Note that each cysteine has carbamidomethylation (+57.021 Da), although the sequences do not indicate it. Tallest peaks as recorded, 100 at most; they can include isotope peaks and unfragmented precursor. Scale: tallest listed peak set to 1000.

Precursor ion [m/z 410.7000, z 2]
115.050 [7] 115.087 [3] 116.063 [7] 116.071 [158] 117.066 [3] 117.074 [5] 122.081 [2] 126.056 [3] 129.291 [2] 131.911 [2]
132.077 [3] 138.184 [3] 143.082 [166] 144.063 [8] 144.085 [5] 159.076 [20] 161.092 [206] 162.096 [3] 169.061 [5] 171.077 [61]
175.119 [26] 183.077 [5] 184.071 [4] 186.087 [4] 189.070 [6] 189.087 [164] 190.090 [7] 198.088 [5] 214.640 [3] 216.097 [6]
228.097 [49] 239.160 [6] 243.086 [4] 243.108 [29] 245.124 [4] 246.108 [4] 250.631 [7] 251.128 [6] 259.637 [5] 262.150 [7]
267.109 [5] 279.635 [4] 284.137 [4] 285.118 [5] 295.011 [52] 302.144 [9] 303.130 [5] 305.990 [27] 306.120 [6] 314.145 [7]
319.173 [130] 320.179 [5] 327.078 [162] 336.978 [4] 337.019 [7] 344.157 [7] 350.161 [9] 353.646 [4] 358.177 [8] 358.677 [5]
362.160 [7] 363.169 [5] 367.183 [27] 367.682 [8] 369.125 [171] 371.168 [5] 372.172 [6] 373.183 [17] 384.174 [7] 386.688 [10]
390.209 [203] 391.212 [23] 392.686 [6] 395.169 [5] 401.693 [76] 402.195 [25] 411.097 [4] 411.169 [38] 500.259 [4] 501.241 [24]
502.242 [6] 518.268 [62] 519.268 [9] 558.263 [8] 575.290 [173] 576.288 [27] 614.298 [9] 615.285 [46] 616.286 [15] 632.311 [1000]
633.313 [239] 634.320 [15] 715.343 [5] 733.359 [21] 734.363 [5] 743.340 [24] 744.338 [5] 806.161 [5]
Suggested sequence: STGGQAGSR
Posterior probability: 99%
Matched intensity: 74% | Species: Homo sapiens | Order taken from the database: none
Interpreted peaks: 632.311 = y(7); 633.313 = y(7) 13C; 161.092 = a(2); 390.209 = y(4); 575.290 = y(6); 189.087 = b(2); 319.173 = y(3); 401.693 = parent-H2O++; 518.268 = y(5); 171.077 = b(2)-H2O; 228.097 = b(3)-H2O; 615.285 = y(7)-NH3; 243.108 = internal GGQ; 576.288 = y(6) 13C; 367.183 = y(8)++; 175.119 = y(1); 402.195 = parent-H2O++ 13C; 501.241 = y(5)-NH3; 391.212 = y(4) 13C; 733.359 = y(8); 159.076 = internal TG; 373.183 = y(4)-NH3; 634.320 = y(7) 13C2; 616.286 = y(7)-NH3 13C; 519.268 = y(5) 13C; 302.144 = y(3)-NH3; 614.298 = y(7)-H2O; 558.263 = y(6)-NH3; 367.682 = y(8)++ 13C; 358.177 = y(8)-H2O++; 314.145 = internal GGQA; 250.631 = y(5)-H2O++; 344.157 = internal TGGQ; 262.150 = y(2); 190.090 = b(2) 13C; 115.050 = internal GG; 216.097 = internal TGG; 502.242 = y(5)-NH3 13C; 198.088 = internal TGG-H2O; 734.363 = y(8) 13C; 320.179 = y(3) 13C; 259.637 = y(5)++; 303.130 = b(4); 358.677 = y(8)-H2O++ 13C; 285.118 = b(4)-H2O; 715.343 = y(8)-H2O; 500.259 = y(5)-H2O; 246.108 = b(3); 245.124 = y(2)-NH3; 279.635 = y(6)-NH3++; 186.087 = internal GQ; 162.096 = a(2) 13C

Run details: Organism of origin: Homo sapiens. Proteolysis: trypsin. Fragmentation: HCD.